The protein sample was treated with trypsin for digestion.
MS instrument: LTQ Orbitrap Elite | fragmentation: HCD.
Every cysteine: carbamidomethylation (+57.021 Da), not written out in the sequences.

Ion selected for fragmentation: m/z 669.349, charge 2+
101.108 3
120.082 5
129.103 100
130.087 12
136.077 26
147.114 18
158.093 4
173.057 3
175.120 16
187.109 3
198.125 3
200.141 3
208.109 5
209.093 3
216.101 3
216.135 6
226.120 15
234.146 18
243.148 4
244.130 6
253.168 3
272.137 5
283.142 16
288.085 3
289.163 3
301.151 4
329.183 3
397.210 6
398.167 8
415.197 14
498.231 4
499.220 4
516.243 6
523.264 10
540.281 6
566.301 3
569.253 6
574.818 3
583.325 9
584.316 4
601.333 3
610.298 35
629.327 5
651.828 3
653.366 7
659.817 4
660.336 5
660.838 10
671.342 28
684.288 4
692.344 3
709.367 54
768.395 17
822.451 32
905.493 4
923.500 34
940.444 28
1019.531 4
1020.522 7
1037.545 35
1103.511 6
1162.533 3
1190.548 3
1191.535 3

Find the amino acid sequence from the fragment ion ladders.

A precursor at m/z 669.349 with charge 2+ means a neutral mass of 1336.683 Da.

y-ion series, C-terminus onward, starting at 19.018 (water plus a proton):
y1 175.120: +156.102 = R
y2 289.163: +114.043 = N
y4 523.264: +234.101 = a gap (could be A + Y, or F + S, or H + P, in either order)
y5 610.298: +87.034 = S
y6 709.367: +99.069 = V
y7 822.451: +113.084 = L/I
y8 923.500: +101.049 = T
y9 1037.545: +114.045 = N
Beyond the last y ion, up to the whole peptide (MH+): 300.15 = a gap of unknown composition

Reading from the N-terminal end, the b series starts at a proton (1.007):
b2 173.057: +172.050 = a gap (could be D + G, in either order)
b3 301.151: +128.094 = K
b4 415.197: +114.046 = N
b5 516.243: +101.046 = T
b6 629.327: +113.084 = L/I

The steps fix {172.050}KNTLVS{234.101}NR, where a mass stands for residues that they leave open. L = Leu or Ile.

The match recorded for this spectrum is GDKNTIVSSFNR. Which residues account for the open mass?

- GD: calculated 172.048, observed 172.050
- SF: calculated 234.100, observed 234.101
Whole peptide: calculated 1336.674 Da, measured 1336.683.

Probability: 0.99
Fragment matches: y1 175.120, y2 289.163, y4 523.264, y5 610.298, y6 709.367, y7 822.451, y8 923.500, y9 1037.545, y10(2+) 583.325, b2 173.057, b3 301.151, b4 415.197, b5 516.243, b6 629.327, y1-NH3 158.093, y2-NH3 272.137, y6-NH3 692.344, y8-H2O 905.493, y9-H2O 1019.531, y9-NH3 1020.522, b3-H2O 283.142, b4-NH3 398.167, b5-H2O 498.231, b5-NH3 499.220, a6 601.333, prec-NH3(2+) 660.838, internal VS 187.109, internal NT 216.101, internal DK-CO 216.135, internal KN 243.148, internal DK 244.130, internal NTI 329.183, imm. K 101.108, imm. F 120.082